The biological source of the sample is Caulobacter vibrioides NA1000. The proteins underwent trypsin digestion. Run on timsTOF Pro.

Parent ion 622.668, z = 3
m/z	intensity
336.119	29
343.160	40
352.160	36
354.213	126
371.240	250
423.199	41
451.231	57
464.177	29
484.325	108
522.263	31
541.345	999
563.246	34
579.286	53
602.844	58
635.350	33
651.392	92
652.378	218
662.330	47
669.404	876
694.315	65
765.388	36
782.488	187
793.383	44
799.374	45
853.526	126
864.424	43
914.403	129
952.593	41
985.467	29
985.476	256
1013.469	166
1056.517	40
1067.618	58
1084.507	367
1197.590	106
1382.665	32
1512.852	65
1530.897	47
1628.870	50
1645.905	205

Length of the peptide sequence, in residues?
Peptide length = 17 residues.

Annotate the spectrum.
* 371.240 = y3 +PVR
* 484.325 = y4 +L
* 541.345 = y5 +G
* 669.404 = y6 +Q
* 782.488 = y7 +I
* 853.526 = y8 +A
* 952.593 = y9 +V
* 1067.618 = y10 +D
* 602.844 = y11^2+ +H
* 652.378 = y12^2+ +V
* 1645.905 = y15 +DQV
* 336.119 = b3 +GYD
* 464.177 = b4 +Q
* 563.246 = b5 +V
* 799.374 = b7 +VH
* 914.403 = b8 +D
* 1013.469 = b9 +V
* 1084.507 = b10 +A
* 1197.590 = b11 +I
* 1382.665 = b13 +QG
* 354.213 = y3-NH3
* 1512.852 = y14-H2O
* 1628.870 = y15-NH3
* 985.476 = a9
* 1056.517 = a10
* 343.160 = int DQV
* 352.160 = int VHD
* 423.199 = int HDVA
* 451.231 = int VVHD

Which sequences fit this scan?
- GYDQVVHDVAIQGLPVR	firm

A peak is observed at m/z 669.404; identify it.
At m/z 669.404 the ion is y6, which denotes the last 6 residues (QGLPVR), charge 1+.

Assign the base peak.
The peak at m/z 541.345 belongs to y5, i.e. the last 5 residues (GLPVR), charge 1+.

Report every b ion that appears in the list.
b3, b4, b5, b7, b8, b9, b10, b11 and b13.